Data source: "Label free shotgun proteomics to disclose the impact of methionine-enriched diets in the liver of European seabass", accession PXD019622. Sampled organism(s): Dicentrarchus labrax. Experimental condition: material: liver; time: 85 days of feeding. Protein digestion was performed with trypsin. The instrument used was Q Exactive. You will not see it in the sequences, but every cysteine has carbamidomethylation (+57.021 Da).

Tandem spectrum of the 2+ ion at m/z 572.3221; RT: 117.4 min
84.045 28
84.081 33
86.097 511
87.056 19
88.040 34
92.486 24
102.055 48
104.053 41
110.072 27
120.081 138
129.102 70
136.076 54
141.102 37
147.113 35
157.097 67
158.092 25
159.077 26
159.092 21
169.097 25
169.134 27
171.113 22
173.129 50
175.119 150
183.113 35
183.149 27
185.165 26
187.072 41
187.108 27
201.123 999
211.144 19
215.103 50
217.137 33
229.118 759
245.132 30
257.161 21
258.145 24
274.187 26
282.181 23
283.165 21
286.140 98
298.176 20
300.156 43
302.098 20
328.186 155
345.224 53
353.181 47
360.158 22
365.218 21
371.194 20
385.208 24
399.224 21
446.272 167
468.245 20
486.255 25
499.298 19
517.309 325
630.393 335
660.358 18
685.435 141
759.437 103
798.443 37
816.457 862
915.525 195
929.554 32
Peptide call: DLVGELATAVR
Assignment confidence: near certain
Molecular formula: C49H86N14O17
Calculated mass: 1142.6295 Da
Mass error: +0.1 ppm
Bond coverage: 9 of 10
Protein: Alpha-L-fucosidase (LOC127357701, A0A8P4KK27)
Location: 158-168
Species: Dicentrarchus labrax
Residues whose order the peaks leave open: D1-L2
Fragment annotation: 84.045 immonium E-H2O | 86.097 immonium L/I | 88.040 a1 | 102.055 immonium E | 129.102 internal VG-CO | 157.097 internal VG | 158.092 y1-NH3 | 159.077 internal GE-CO | 171.113 internal AV | 175.119 y1 | 187.072 internal GE | 201.123 a2 | 229.118 b2 | 257.161 y2-NH3 | 274.187 y2 | 286.140 internal VGE | 300.156 internal GEL | 328.186 b3 | 345.224 y3 | 371.194 internal GELA | 385.208 b4 | 399.224 internal LVGE | 446.272 y4 | 499.298 y5-H2O | 517.309 y5 | 630.393 y6 | 759.437 y7 | 798.443 y8-H2O | 816.457 y8 | 915.525 y9